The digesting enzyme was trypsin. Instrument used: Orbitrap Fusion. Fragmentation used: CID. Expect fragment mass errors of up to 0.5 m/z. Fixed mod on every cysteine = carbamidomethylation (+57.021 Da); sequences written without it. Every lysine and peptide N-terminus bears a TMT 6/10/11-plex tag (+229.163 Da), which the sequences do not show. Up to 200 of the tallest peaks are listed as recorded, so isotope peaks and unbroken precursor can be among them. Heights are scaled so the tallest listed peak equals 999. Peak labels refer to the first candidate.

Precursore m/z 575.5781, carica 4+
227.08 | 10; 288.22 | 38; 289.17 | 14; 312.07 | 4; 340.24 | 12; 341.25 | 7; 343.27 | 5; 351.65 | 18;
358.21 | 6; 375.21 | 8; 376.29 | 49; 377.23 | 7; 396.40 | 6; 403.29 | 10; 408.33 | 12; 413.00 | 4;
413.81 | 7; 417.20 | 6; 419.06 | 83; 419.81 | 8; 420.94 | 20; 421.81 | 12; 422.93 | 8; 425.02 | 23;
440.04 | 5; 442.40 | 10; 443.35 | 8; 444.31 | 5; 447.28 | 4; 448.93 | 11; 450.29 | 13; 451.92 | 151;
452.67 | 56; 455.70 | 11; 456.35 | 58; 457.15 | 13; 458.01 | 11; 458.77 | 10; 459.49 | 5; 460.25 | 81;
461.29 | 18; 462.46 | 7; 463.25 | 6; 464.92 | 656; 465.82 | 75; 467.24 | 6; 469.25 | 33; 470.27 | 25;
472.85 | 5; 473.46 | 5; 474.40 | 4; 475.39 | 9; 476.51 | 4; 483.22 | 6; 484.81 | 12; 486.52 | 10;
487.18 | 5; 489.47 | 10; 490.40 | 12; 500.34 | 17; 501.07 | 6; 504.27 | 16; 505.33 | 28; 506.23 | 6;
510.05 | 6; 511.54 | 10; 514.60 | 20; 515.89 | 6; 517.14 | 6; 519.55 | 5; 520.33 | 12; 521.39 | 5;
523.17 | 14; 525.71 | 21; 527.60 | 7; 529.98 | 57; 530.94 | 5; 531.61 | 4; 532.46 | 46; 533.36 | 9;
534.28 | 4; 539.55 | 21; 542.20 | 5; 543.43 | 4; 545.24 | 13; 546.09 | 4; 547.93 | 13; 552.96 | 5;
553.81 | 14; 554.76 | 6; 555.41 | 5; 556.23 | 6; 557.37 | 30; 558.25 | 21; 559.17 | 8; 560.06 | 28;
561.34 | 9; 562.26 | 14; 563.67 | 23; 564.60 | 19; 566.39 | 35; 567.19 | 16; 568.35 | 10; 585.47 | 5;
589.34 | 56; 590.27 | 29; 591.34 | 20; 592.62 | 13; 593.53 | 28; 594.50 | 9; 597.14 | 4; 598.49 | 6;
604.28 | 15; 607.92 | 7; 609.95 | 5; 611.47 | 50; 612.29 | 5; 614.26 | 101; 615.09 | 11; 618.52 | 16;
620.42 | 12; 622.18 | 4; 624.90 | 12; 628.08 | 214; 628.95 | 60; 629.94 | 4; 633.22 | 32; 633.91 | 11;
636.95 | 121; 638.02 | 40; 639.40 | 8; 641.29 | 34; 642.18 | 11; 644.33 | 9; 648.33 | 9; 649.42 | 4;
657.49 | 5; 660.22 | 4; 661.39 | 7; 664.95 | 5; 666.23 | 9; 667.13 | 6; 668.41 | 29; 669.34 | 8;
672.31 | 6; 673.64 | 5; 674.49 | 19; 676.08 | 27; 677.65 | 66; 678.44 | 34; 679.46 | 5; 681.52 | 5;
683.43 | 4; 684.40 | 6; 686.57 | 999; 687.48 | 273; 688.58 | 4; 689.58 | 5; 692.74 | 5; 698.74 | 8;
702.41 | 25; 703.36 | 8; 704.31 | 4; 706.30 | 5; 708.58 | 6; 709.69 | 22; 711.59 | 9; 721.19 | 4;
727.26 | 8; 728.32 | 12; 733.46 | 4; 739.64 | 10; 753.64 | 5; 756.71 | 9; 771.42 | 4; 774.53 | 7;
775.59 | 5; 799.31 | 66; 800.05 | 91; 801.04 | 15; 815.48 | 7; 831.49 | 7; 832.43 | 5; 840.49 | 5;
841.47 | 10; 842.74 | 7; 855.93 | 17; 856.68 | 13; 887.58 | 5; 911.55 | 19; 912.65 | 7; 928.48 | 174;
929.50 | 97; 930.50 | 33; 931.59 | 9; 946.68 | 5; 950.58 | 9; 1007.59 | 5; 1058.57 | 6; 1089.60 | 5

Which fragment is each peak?
288.22 (y2), 460.25 (y4), 589.34 (y5), 702.41 (y6), 928.48 (y8), 464.92 (y8++), 636.95 (b8++), 686.57 (b9++), 628.08 (b8-H2O++), 461.29 (y4 isotope), 590.27 (y5 isotope), 703.36 (y6 isotope), 929.50 (y8 isotope)

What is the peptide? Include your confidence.
LKGEIDASVPELEGDLR
How sure: secure